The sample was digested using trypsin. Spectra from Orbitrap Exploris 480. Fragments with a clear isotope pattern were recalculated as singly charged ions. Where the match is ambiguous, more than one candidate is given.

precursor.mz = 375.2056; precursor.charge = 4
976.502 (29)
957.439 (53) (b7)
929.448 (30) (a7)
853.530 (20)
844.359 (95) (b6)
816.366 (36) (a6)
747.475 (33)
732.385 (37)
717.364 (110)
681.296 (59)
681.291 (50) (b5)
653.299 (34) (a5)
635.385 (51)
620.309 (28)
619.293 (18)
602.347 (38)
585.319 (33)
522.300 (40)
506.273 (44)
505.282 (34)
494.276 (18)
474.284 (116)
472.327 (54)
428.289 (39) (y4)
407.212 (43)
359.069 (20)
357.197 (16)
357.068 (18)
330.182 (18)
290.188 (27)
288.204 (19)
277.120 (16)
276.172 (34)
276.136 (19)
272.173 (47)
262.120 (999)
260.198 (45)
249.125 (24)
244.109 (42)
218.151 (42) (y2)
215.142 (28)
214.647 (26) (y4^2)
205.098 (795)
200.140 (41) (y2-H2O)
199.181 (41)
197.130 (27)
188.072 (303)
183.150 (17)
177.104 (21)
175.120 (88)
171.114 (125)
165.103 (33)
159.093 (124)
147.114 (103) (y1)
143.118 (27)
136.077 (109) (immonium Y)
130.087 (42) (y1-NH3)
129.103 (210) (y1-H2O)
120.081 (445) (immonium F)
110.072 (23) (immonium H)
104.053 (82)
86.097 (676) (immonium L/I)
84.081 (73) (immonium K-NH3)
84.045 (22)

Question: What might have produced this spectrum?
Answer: VHC(cam)FHYLIPLAK, probability 0.99

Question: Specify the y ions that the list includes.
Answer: y1, y2 and y4.

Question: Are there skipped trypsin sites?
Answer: None present.

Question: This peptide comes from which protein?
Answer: Exocyst complex component 4 (EXOC4, Q96A65), residues 784 to 795.